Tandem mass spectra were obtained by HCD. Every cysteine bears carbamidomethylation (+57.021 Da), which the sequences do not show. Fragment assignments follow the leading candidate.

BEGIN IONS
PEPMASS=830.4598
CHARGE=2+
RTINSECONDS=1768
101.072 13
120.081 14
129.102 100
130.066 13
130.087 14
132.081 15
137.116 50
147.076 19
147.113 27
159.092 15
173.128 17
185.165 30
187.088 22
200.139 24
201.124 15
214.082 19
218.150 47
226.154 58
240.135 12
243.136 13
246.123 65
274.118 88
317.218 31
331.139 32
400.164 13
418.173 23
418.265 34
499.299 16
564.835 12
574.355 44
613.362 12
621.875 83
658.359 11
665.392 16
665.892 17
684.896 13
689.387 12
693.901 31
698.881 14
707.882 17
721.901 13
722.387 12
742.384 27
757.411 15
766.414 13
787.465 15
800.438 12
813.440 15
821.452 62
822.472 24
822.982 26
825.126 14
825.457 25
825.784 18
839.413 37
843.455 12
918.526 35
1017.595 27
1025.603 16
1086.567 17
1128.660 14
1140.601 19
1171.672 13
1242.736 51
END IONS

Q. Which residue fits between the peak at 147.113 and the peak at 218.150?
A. The gap is 71.037, which matches alanine (A), residue mass 71.037.

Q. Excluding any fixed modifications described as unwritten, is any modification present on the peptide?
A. No reportable modification.

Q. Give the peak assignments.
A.
y1-H2O 129.102
b2 274.118
y12++ 621.875
a2 246.123
precursor-H2O++ 821.452
internal-PK 226.154
y12 1242.736
y2 218.150
y6 574.355
y9 918.526
y4 418.265
b3 331.139
y14++ 693.901
y3 317.218
b7 742.384
y1 147.113
y10 1017.595
y2-H2O 200.139
b4 418.173
b10 1086.567
y13++ isotope 665.892
y13++ 665.392
b15++ 757.411
y2-NH3 201.124
imm(W) 159.092
y1-NH3 130.087
y11-NH3 1128.660
b4-H2O 400.164
y14-H2O++ 684.896
y7 689.387
y12-NH3++ 613.362
y11-NH3++ 564.835

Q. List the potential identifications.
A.
1) SWGSPKVTKDGVTVAK, 99%